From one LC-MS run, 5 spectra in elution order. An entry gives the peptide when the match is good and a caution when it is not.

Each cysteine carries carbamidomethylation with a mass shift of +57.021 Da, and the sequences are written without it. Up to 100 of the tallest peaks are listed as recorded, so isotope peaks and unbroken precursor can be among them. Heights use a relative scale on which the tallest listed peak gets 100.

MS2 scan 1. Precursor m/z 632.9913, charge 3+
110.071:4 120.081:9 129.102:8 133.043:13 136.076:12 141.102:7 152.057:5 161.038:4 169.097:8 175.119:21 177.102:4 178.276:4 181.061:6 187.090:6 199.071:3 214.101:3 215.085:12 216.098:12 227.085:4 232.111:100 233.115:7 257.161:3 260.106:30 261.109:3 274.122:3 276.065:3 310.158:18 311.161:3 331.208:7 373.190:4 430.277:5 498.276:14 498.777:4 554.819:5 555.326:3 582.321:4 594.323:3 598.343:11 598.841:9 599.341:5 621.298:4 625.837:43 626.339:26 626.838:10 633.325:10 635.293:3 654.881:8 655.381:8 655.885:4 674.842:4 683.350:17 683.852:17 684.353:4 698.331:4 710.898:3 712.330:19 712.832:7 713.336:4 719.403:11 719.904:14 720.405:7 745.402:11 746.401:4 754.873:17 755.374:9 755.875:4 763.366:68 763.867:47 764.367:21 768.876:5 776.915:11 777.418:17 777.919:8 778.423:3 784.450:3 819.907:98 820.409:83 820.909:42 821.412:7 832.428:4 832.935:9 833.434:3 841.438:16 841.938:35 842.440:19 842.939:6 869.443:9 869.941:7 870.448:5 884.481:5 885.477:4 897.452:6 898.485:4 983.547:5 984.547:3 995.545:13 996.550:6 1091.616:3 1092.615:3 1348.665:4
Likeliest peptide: SQEDEISPVNK(bio)IRR (confidence 35%); another sequence or form (confidence 65%)
Peak identities:
175.119 → y1
554.819 → y7²⁺
598.343 → y8²⁺
654.881 → y9²⁺
719.403 → y10²⁺
776.915 → y11²⁺
841.438 → y12²⁺
216.098 → b2
1091.616 → y7-NH3
832.428 → y12-H2O²⁺
199.071 → b2-NH3
555.326 → y7²⁺ isotope
598.841 → y8²⁺ isotope
599.341 → y8²⁺ 2nd isotope
655.381 → y9²⁺ isotope
655.885 → y9²⁺ 2nd isotope
719.904 → y10²⁺ isotope
720.405 → y10²⁺ 2nd isotope
777.418 → y11²⁺ isotope
777.919 → y11²⁺ 2nd isotope
778.423 → y11²⁺ 3rd isotope
1092.615 → y7-NH3 isotope

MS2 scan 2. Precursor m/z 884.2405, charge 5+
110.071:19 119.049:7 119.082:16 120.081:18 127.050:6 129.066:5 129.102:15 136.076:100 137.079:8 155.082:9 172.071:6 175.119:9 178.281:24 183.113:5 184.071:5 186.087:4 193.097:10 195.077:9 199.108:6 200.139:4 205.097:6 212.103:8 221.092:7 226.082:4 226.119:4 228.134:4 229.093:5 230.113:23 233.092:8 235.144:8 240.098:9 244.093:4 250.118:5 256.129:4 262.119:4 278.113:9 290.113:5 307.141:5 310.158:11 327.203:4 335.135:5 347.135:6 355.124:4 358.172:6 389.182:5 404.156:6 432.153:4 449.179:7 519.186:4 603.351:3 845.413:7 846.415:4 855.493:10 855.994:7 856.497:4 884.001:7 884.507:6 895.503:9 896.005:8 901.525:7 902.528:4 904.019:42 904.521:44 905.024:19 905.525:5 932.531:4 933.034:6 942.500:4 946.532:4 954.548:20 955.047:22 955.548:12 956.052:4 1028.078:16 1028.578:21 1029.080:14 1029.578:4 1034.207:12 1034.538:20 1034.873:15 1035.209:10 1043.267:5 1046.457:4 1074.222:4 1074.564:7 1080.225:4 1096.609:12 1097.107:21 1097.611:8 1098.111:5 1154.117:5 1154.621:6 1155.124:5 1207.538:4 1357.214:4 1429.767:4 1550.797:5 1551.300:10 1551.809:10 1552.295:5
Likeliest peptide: TQQVEQDMFAHPYQYELDHFTPPQSVLQRPKPQLYR with an M+2 precursor (confidence 85%); another sequence or form (confidence 15%)
Peak identities:
175.119 → y1
901.525 → y7
855.493 → y14²⁺
904.019 → y15²⁺
954.548 → y16²⁺
1028.078 → y17²⁺
1096.609 → y18²⁺
1154.117 → y19²⁺
1550.797 → y25²⁺
1034.207 → y25³⁺
230.113 → b2
358.172 → b3
895.503 → y15-NH3²⁺
212.103 → b2-H2O
1046.457 → b17-NH3²⁺
199.108 → internal-TP
200.139 → internal-QV-CO
226.119 → internal-PQ
228.134 → internal-QV
244.093 → internal-QD
389.182 → internal-PYQ
110.071 → immonium H
120.081 → immonium F
136.076 → immonium Y
137.079 → immonium Y isotope
855.994 → y14²⁺ isotope
856.497 → y14²⁺ 2nd isotope
896.005 → y15-NH3²⁺ isotope
902.528 → y7 isotope
904.521 → y15²⁺ isotope
905.024 → y15²⁺ 2nd isotope
905.525 → y15²⁺ 3rd isotope
955.047 → y16²⁺ isotope
955.548 → y16²⁺ 2nd isotope
956.052 → y16²⁺ 3rd isotope
1028.578 → y17²⁺ isotope
1029.080 → y17²⁺ 2nd isotope
1029.578 → y17²⁺ 3rd isotope
1034.538 → y25³⁺ isotope
1034.873 → y25³⁺ 2nd isotope
1035.209 → y25³⁺ 3rd isotope
1097.107 → y18²⁺ isotope
1097.611 → y18²⁺ 2nd isotope
1098.111 → y18²⁺ 3rd isotope
1154.621 → y19²⁺ isotope
1155.124 → y19²⁺ 2nd isotope
1551.300 → y25²⁺ isotope
1551.809 → y25²⁺ 2nd isotope

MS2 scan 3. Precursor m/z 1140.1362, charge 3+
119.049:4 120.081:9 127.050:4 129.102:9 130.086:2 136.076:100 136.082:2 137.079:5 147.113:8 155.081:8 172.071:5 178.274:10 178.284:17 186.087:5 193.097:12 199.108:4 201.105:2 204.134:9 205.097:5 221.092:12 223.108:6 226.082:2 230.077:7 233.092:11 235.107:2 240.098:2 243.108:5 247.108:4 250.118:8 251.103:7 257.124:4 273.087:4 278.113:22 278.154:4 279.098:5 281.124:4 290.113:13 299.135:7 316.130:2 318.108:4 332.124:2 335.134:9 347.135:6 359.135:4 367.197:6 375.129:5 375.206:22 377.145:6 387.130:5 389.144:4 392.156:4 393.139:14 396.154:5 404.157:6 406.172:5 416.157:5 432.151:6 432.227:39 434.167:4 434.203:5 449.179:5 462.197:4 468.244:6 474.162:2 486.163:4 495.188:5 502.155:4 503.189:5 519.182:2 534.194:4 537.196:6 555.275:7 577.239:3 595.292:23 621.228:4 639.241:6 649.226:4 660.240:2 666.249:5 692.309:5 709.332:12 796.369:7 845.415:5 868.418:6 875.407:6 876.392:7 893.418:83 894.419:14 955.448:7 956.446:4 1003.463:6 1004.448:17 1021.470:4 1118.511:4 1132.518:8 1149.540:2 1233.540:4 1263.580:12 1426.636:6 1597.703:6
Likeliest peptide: NGYGGGPGGNYGSGSYNDFGNYNQQPSNYGPMK (confidence 90%)
Peak identities:
147.113 → y1
278.154 → y2
375.206 → y3
432.227 → y4
595.292 → y5
709.332 → y6
796.369 → y7
893.418 → y8
1021.470 → y9
1149.540 → y10
1263.580 → y11
1426.636 → y12
1597.703 → y14
172.071 → b2
335.134 → b3
392.156 → b4
449.179 → b5
129.102 → y1-H2O
130.086 → y1-NH3
692.309 → y6-NH3
875.407 → y8-H2O
876.392 → y8-NH3
1003.463 → y9-H2O
1004.448 → y9-NH3
1132.518 → y10-NH3
318.108 → b3-NH3
375.129 → b4-NH3
432.151 → b5-NH3
155.081 → internal-GP
193.097 → internal-GY-CO
205.097 → internal-FG
221.092 → internal-GY
223.108 → internal-SY-CO
230.077 → internal-ND
233.092 → internal-SY-H2O
243.108 → internal-NQ
250.118 → internal-NY-CO
251.103 → internal-SY
257.124 → internal-QQ
278.113 → internal-NY
281.124 → internal-PSN-H2O
299.135 → internal-PSN
377.145 → internal-NDF
393.139 → internal-YND
406.172 → internal-YNQ
434.167 → internal-NDFG
462.197 → internal-PSNY
120.081 → immonium F
136.076 → immonium Y
137.079 → immonium Y isotope
894.419 → y8 isotope

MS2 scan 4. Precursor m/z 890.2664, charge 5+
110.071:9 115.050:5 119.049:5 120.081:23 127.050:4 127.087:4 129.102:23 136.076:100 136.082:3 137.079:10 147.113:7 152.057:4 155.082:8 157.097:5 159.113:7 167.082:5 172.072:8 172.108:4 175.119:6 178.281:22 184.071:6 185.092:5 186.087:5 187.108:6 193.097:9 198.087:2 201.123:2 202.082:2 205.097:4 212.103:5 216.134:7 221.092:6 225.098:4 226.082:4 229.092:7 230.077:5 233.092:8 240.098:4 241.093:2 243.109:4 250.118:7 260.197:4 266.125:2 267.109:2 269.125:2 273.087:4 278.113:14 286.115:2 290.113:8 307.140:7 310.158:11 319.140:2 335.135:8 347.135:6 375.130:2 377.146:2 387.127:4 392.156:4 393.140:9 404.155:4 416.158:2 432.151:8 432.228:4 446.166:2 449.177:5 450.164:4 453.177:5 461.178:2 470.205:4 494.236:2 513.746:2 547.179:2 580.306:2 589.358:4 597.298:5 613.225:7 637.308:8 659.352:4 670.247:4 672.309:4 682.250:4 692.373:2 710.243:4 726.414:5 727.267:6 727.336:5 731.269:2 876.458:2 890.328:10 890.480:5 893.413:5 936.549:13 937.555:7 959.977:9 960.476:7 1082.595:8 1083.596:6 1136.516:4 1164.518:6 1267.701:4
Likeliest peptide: SVVSHSLTTLGVEVSKPPPQHDK(bio)IEASEPSFPLHESILK with an M+1 precursor (confidence 20%); SVVSHSLTTLGVEVSK(bio)PPPQHDKIEASEPSFPLHESILK with an M+1 precursor (confidence 20%); another sequence or form (confidence 60%)
The fragments leave the site open.
Peak identities for the first candidate:
147.113 → y1
260.197 → y2
589.358 → y5
726.414 → y6
936.549 → y8
1267.701 → y11
187.108 → b2
597.298 → b6
1082.595 → b11
129.102 → y1-H2O
692.373 → b7-H2O
159.113 → a2
110.071 → immonium H
120.081 → immonium F
937.555 → y8 isotope
1083.596 → b11 isotope

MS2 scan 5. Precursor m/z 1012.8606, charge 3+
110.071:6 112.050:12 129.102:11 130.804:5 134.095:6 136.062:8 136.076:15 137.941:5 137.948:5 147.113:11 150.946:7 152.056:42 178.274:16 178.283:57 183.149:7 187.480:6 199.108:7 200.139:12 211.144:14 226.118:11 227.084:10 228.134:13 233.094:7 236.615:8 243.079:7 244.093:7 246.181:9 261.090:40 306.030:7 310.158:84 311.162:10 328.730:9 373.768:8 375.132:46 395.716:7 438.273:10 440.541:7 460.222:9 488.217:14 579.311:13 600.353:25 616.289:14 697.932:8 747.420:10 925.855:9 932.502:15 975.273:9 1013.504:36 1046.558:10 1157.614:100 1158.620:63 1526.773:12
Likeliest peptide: MENILSGNPLLNLTGPSQPQANFK(bio)VK (confidence 40%); another sequence or form (confidence 60%)
Peak identities:
147.113 → y1
246.181 → y2
600.353 → y3
747.420 → y4
932.502 → y6
1157.614 → y8
579.311 → y8²⁺
1526.773 → y12
261.090 → b2
375.132 → b3
488.217 → b4
129.102 → y1-H2O
243.079 → b2-H2O
233.094 → a2
460.222 → a4
438.273 → internal-NPLL
616.289 → internal-NFK(bio)
1158.620 → y8 isotope

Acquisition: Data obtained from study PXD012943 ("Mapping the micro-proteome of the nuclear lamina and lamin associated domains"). This one is from Mus musculus. Proximity labelling (BioID with BioSITe peptide enrichment) in mouse fibroblasts maps proteins at the nuclear lamina and lamin-associated domains (LADs). Cells expressing BirA-m6A-tracer with DD-Dam-LMNB1 were grown with or without shield-1 ligand, and compared with LAP2β-BioID and BirA-m6A-tracer-only controls. Protease: trypsin. Instrument = LTQ Orbitrap; fragmentation = HCD.